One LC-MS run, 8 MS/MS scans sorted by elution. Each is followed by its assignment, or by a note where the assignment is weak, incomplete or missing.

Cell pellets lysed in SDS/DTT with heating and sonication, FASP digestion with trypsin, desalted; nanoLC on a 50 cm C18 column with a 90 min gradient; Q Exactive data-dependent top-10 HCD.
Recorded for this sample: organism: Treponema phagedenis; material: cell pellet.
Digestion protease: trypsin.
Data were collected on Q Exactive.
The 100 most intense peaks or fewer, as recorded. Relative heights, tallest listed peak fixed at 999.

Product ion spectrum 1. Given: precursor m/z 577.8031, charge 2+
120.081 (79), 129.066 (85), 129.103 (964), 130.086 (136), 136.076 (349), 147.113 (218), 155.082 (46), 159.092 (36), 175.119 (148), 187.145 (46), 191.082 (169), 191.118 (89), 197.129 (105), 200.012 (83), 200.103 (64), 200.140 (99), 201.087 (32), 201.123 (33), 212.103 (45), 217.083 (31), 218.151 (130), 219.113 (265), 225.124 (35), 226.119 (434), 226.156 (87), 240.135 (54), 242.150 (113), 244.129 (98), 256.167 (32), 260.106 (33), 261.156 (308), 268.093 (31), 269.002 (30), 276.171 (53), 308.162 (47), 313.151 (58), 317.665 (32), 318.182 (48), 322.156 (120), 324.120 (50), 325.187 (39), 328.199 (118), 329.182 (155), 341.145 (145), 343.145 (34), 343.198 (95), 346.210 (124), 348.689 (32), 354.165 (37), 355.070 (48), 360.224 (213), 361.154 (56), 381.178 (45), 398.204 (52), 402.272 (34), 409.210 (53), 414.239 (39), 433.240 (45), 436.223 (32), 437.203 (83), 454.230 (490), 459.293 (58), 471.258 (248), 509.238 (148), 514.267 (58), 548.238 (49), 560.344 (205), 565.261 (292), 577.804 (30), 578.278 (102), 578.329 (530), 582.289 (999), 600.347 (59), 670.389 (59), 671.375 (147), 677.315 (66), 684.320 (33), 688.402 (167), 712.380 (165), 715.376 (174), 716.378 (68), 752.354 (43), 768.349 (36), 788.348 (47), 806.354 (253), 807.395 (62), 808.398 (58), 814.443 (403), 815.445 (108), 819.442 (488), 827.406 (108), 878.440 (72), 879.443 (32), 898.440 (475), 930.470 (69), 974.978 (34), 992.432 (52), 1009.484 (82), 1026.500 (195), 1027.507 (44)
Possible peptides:
1. KQADLFYNR | strong
Formula: C52H79N15O15
Share of listed intensity explained: 14%
Peaks accounted for: 120.081: imm(F), 136.076: imm(Y), 175.119: y1, 240.135: b2-NH3, 328.199: b3, 577.804: precursor++, 712.380: y5, 827.406: y6, 898.440: y7, 1009.484: y8-NH3, 1026.500: y8, 1027.507: y8 isotope
Probable co-eluting peptide: YWEDETGQK, 2+, precursor 578.25. Ions: 147.113: y1, 433.240: y4, 677.315: y6, 806.354: y7, 992.432: y8

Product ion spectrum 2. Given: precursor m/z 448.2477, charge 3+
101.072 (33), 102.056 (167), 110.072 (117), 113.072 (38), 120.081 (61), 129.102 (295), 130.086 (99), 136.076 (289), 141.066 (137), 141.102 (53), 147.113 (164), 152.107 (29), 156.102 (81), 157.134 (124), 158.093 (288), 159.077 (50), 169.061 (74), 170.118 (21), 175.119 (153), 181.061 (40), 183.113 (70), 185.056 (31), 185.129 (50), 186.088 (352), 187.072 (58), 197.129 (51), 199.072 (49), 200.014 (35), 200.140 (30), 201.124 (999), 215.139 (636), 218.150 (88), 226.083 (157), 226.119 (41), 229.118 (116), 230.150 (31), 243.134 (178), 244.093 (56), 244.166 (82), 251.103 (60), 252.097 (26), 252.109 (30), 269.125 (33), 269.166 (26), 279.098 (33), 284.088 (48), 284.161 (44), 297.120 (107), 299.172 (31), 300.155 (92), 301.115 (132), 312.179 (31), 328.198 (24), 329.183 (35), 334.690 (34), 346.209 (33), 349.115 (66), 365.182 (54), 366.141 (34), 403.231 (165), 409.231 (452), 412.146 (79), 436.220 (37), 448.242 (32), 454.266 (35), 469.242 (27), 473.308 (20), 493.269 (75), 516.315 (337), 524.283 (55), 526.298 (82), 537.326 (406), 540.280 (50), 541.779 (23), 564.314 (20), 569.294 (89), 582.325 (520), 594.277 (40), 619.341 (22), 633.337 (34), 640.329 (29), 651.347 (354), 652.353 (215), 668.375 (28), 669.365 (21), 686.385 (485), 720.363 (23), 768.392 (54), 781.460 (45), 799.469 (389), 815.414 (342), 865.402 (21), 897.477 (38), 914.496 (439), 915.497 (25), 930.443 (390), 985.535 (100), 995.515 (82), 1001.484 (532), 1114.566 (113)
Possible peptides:
1. HNVGWYLTKPK | weak
Peaks accounted for: 110.072: imm(H), 129.102: y1-H2O, 130.086: y1-NH3, 136.076: imm(Y), 147.113: y1, 244.166: y2, 252.109: b2, 473.308: y4, 541.779: b9-NH3++, 594.277: b5
Probable co-eluting peptide: DIIADYDKPHR, 3+, precursor 448.23. Ions: 175.119: y1, 229.118: b2, 312.179: y2, 409.231: y3, 537.326: y4, 652.353: y5, 815.414: y6, 930.443: y7, 1001.484: y8, 1114.566: y9

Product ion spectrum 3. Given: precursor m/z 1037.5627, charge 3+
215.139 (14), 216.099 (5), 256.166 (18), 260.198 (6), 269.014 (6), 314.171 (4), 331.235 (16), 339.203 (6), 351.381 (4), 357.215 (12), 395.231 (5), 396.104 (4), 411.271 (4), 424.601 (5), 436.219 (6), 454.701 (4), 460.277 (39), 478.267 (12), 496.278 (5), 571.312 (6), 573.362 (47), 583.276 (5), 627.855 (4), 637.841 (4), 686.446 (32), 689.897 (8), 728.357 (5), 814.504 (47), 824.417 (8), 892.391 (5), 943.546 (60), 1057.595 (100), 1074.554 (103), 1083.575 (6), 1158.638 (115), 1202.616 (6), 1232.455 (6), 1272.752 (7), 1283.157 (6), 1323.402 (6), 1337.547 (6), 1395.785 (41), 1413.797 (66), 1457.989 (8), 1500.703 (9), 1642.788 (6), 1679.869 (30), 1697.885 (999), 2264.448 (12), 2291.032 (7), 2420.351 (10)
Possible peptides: no reliable match

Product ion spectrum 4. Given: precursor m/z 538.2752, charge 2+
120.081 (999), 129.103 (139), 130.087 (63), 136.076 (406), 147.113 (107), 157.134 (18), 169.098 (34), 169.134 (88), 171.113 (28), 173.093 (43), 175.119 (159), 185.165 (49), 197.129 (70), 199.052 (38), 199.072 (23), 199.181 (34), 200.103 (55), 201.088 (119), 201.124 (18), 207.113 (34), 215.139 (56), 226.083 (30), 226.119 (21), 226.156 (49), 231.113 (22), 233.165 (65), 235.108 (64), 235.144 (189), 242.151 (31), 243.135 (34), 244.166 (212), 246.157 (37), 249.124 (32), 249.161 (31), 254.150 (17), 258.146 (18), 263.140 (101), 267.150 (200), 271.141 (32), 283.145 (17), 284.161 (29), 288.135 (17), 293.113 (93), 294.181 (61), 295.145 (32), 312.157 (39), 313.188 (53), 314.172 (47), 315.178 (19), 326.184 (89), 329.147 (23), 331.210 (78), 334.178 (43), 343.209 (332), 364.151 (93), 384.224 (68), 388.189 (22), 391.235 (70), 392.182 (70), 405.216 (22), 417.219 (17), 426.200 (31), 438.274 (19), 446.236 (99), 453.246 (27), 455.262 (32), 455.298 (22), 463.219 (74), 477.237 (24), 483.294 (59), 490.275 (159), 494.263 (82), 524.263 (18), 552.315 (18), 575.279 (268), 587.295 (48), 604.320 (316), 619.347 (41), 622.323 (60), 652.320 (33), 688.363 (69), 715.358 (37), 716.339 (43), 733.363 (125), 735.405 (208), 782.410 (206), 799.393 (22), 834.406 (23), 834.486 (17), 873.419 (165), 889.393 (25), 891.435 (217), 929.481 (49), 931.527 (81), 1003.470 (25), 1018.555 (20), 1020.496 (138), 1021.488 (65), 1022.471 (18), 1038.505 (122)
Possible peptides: no peptide assigned
Part of the spectrum fits: VYAEIFGTENFPAR, 3+, precursor 538.60. Ions: 175.119: y1, 246.157: y2, 263.140: b2, 334.178: b3, 343.209: y3, 463.219: b4, 490.275: y4, 604.320: y5, 733.363: y6, 834.406: y7, 891.435: y8, 1038.505: y9

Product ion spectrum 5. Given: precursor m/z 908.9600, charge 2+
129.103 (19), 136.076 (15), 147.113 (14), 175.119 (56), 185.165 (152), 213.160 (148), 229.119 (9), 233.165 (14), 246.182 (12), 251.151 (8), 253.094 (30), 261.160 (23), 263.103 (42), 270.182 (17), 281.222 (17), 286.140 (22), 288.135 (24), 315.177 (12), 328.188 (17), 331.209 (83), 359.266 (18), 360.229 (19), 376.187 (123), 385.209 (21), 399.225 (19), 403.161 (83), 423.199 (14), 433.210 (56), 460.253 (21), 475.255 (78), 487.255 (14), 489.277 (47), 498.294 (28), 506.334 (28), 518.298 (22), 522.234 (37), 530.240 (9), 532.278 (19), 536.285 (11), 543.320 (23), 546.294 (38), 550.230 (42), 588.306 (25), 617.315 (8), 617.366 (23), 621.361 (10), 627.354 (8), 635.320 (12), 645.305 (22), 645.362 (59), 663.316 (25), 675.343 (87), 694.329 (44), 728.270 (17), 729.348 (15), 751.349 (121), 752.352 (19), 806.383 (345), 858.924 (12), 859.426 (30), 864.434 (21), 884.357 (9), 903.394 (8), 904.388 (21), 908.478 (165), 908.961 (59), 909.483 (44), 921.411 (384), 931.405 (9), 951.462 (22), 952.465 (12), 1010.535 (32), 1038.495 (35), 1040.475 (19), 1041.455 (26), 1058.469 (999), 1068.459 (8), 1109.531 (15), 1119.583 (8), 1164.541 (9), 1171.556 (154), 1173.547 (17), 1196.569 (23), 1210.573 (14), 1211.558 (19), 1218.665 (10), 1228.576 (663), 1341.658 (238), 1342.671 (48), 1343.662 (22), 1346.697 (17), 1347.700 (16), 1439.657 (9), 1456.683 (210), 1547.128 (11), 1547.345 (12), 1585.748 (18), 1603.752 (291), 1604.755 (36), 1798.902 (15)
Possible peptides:
1. VLFDLGIHDMSQEGVR picked at isotope +1 | strong
Formula: C79H126N22O25S
Share of listed intensity explained: 76%
Peaks accounted for: 175.119: y1, 185.165: a2, 213.160: b2, 229.119: DL internal, 233.165: LF-CO internal, 251.151: IH internal, 253.094: HD internal, 261.160: LF internal, 263.103: FD internal, 286.140: DLG internal, 331.209: y3, 360.229: b3, 376.187: LFD internal, 399.225: DLGI internal, 423.199: GIHD internal, 433.210: FDLG internal, 460.253: y4, 475.255: b4, 588.306: y5, 617.366: a6, 627.354: b6-H2O, 645.362: b6, 675.343: y6, 806.383: y7, 858.924: y15++, 859.426: y15++ isotope, 903.394: y8-H2O, 904.388: y8-NH3, 921.411: y8, 1010.535: b9, 1058.469: y9, 1171.556: y10, 1211.558: y11-NH3, 1228.576: y11, 1341.658: y12, 1342.671: y12 isotope, 1439.657: y13-NH3, 1456.683: y13, 1585.748: y14-H2O, 1603.752: y14, 1604.755: y14 isotope

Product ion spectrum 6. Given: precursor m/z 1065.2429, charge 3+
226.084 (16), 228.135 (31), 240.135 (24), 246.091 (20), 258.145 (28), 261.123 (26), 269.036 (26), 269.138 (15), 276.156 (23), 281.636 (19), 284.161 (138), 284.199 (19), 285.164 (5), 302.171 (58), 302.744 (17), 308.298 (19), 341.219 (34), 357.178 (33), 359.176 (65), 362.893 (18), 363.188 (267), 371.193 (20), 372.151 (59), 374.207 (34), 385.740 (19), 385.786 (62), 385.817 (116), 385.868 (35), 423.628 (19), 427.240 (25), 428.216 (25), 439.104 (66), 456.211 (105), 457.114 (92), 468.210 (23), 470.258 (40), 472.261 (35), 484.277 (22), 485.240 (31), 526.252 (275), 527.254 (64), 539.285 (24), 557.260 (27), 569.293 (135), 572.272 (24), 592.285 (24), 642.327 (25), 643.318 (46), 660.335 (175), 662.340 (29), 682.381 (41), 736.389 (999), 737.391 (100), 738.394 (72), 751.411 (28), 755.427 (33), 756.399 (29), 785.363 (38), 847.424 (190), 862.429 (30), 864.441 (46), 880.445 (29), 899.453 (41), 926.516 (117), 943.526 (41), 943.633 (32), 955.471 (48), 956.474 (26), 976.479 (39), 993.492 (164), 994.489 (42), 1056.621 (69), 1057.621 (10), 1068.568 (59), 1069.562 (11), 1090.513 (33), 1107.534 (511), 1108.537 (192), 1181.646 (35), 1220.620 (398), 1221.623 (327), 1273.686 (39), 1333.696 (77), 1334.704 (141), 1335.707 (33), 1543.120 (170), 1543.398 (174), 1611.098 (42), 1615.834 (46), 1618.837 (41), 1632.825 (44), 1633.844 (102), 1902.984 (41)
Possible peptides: no reliable match

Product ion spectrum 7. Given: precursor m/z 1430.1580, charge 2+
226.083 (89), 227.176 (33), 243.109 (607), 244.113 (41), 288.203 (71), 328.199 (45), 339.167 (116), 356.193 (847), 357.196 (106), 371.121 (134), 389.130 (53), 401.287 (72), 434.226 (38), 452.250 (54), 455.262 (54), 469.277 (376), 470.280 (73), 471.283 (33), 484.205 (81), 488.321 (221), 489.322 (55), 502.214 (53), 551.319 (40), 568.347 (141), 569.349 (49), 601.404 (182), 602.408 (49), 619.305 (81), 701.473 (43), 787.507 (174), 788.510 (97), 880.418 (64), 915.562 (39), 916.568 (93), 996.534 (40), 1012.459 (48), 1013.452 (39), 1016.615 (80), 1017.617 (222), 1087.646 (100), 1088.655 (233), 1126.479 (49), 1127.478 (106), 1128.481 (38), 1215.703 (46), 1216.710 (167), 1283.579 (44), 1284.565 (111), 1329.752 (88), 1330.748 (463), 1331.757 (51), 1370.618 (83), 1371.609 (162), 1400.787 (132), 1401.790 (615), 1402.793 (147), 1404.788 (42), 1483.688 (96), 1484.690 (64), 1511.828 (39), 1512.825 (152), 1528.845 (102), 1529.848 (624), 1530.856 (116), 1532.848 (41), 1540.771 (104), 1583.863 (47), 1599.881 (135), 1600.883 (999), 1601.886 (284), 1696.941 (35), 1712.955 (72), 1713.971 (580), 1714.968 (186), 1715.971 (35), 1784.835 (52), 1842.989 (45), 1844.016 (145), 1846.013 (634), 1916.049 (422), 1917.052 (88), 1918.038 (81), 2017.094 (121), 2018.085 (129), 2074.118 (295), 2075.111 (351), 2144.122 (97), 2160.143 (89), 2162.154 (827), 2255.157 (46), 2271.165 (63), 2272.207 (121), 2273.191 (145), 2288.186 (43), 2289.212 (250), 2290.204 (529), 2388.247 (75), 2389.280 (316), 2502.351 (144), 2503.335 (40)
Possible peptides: not identified

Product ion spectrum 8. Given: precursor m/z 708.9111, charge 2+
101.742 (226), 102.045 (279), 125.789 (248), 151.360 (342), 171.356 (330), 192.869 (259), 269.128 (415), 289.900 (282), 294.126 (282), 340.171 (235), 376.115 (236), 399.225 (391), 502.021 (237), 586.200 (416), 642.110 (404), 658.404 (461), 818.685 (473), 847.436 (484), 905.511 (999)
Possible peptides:
1. LGLDLSGGMSIIIK | weak
Peaks accounted for: 399.225: b4, 905.511: y9